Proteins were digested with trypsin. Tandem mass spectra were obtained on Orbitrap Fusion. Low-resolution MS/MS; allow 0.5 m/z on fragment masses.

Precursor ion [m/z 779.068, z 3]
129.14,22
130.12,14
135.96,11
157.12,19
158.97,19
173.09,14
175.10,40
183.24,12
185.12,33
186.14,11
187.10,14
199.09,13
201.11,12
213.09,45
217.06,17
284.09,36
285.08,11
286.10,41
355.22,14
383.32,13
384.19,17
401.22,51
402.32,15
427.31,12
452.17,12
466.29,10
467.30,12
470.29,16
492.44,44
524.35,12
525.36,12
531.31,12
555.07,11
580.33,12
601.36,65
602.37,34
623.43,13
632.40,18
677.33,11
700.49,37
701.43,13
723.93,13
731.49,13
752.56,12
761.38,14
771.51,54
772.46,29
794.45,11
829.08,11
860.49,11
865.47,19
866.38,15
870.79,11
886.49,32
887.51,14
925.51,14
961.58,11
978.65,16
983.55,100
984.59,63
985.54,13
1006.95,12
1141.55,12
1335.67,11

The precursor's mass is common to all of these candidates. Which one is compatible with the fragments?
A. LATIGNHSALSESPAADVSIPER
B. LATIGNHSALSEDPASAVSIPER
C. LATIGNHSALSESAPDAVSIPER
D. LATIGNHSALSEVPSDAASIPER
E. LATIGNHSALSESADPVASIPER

Pick C, LATIGNHSALSESAPDAVSIPER.

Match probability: 99%
Ions assigned: 983.55 = y9; 601.36 = y5; 984.59 = y9 13C; 771.51 = y7; 401.22 = y3; 492.44 = y9 2+; 175.10 = y1; 700.49 = y6; 602.37 = y5 13C; 185.12 = b2; 886.49 = y8; 772.46 = y7 13C; 865.47 = b9; 157.12 = a2 or y1-H2O; 632.40 = b13-H2O 2+; 384.19 = y3-NH3; 978.65 = b10; 402.32 = y3 13C; 887.51 = y8 13C; 383.32 = y3-H2O; 701.43 = y6 13C; 1141.55 = y11; 201.11 = y3 2+; 524.35 = b11-H2O 2+; 794.45 = b8; 1335.67 = b14-NH3; 677.33 = b14 2+; 961.58 = b10-NH3